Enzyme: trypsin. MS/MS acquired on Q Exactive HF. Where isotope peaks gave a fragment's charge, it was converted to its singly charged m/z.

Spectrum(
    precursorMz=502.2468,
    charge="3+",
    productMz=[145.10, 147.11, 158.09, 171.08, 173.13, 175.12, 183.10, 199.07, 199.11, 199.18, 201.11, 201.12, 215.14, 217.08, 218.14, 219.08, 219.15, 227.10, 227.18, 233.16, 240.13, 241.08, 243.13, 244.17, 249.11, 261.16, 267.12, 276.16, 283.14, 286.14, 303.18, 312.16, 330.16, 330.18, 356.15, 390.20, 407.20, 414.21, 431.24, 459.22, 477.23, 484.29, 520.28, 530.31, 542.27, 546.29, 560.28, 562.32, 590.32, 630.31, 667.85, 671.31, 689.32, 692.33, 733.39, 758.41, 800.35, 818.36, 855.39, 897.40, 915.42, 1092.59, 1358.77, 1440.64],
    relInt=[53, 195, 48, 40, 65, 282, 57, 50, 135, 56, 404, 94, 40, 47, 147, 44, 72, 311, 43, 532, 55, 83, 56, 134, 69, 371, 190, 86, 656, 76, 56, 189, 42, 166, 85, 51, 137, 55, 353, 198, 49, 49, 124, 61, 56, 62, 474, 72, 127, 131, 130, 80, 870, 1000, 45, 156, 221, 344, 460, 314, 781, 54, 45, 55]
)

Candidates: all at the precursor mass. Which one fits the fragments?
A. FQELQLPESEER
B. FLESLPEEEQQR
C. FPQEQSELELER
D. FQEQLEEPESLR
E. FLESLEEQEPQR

Choice B, FLESLPEEEQQR. How many b and y ions does each candidate match? 1 for A, 11 for B, 2 for C, 1 for D and 7 for E.

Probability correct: 0.99
Assigned peaks: y1-17 (158.09), int(SL-28) (173.13), y1 (175.12), int(ES-18) (199.07), int(PE-28) (199.11), int(SL) (201.12), int(LE-28) (215.14), int(ES) (217.08), int(PE) (227.10), a2 (233.16), int(LE) (243.13), b2 (261.16), y2 (303.18), int(LES-18) (312.16), int(LES) (330.16), int(PEE) (356.15), b3 (390.20), y3-17 (414.21), y3 (431.24), b4-18 (459.22), b4 (477.23), y4-18 (542.27), y4 (560.28), a5 (562.32), b5 (590.32), y5-18 (671.31), y5 (689.32), y6-18 (800.35), y6 (818.36), y7-18 (897.40), y7 (915.42)